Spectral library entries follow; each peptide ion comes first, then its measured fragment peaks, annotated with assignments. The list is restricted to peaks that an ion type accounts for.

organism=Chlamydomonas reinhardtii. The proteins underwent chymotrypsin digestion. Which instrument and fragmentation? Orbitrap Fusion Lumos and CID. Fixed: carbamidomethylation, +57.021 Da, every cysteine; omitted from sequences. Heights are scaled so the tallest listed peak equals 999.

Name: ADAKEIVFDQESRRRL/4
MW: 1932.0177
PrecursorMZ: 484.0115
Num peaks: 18
315.517 129 y7+++
402.882 50 y9+++
437.496 805 y14++++
437.746 999 y14++++ iso1
464.257 47 y7-NH3++
473.602 39 y11+++
479.509 146 precursor-H2O++++
479.759 132 precursor-NH3++++
516.614 158 y12+++
516.948 180 y12+++ iso1
559.313 103 y13+++
582.992 343 y14+++
583.326 482 y14+++ iso1
595.308 65 y9-NH3++
603.821 172 y9++
621.335 90 y15+++
621.669 117 y15+++ iso1
628.331 80 b6+
Est. probability: 99%